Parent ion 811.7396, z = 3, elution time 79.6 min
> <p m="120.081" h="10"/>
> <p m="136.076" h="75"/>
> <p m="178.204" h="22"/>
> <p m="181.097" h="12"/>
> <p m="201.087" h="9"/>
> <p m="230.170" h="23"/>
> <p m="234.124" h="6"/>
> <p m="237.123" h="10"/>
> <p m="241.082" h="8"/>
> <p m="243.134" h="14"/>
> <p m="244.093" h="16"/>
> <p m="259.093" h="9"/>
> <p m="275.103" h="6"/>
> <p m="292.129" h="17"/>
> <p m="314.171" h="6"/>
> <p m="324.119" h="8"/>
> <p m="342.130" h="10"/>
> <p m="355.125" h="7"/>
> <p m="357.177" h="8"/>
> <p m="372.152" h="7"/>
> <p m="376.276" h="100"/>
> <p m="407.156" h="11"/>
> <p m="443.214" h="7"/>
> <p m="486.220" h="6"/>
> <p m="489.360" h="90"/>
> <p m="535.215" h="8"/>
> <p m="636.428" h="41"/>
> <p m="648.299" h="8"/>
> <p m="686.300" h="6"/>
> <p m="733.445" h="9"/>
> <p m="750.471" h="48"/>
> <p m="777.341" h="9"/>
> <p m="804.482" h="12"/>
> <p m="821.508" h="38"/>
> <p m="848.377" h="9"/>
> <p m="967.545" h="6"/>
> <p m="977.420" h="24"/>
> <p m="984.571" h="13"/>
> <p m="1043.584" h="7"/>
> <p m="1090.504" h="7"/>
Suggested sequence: YQDQLEAEIEETYANFIK[TMT6plex] (99%)
Monoisotopic mass: 2432.1950 Da
Protein: Atlastin-2 (Atl2, Q6PA06)
Residues: 444-461
Protein's organism: Mus musculus
Measured neutral mass: 2432.197 Da
Order taken from the database: Y1-Q2, E10-T12
Fragment ions: y1+ (376.276), y2+ (489.360), y3+ (636.428), y4+ (750.471), y5+ (821.508), y6+ (984.571), b2+ (292.129), b3+ (407.156), b4+ (535.215), b5+ (648.299), b6+ (777.341), b7+ (848.377), b8+ (977.420), b9+ (1090.504), y4-NH3+ (733.445), y5-NH3+ (804.482), y6-NH3+ (967.545), b2-NH3+ (275.103), int. EA (201.087), int. EE-H2O (241.082), int. LE (243.134), int. QD (244.093), int. EE (259.093), int. LEA (314.171), int. DQL (357.177), int. QDQ (372.152), int. LEAE (443.214), int. DQLE (486.220), immonium F (120.081), immonium Y (136.076), intact tag (230.170)

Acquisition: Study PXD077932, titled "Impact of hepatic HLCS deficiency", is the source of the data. Origin (species): Mus musculus. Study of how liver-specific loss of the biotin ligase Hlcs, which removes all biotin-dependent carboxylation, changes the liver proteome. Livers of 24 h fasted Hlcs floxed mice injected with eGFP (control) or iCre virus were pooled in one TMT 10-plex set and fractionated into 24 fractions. Recorded for this sample: run type: fraction series; material: liver; genotype: Hlcs floxed; time: 24 h fasted; tmt mix: eGFP-injected control and iCre-injected Hlcs liver knockout; fraction: 18. The enzyme used for digestion was trypsin. Fragmentation was carried out by HCD, with Orbitrap Fusion Lumos as the instrument.